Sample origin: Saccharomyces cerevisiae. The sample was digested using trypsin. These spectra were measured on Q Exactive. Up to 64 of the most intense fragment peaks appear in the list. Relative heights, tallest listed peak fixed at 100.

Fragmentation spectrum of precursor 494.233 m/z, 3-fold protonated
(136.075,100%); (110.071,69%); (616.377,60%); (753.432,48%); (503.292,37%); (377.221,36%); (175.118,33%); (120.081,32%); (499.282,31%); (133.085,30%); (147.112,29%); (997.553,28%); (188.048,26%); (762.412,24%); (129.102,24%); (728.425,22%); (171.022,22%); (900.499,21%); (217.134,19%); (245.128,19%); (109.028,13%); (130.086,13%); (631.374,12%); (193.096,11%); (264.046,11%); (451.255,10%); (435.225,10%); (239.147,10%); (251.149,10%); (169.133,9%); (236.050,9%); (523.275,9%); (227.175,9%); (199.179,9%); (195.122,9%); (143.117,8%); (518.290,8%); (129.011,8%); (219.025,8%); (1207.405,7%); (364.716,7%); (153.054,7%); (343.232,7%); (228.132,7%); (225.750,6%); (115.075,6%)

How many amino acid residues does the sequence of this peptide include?
Length: 12 residues.

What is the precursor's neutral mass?
Neutral mass: 1479.677 Da; formula: (m/z − 1.00728) × 3.

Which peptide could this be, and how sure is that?
1. NC(+45.99)GYPFHLQISR (99%)

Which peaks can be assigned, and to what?
175.118: y1, 503.292: y4, 616.377: y5, 753.432: y6, 377.221: y6²⁺, 900.499: y7, 997.553: y8, 499.282: y8²⁺, 264.046: b2, 236.050: a2, 217.134: internal PF-CO, 245.128: internal PF, 251.149: internal HL, 110.071: immonium H, 120.081: immonium F, 136.075: immonium Y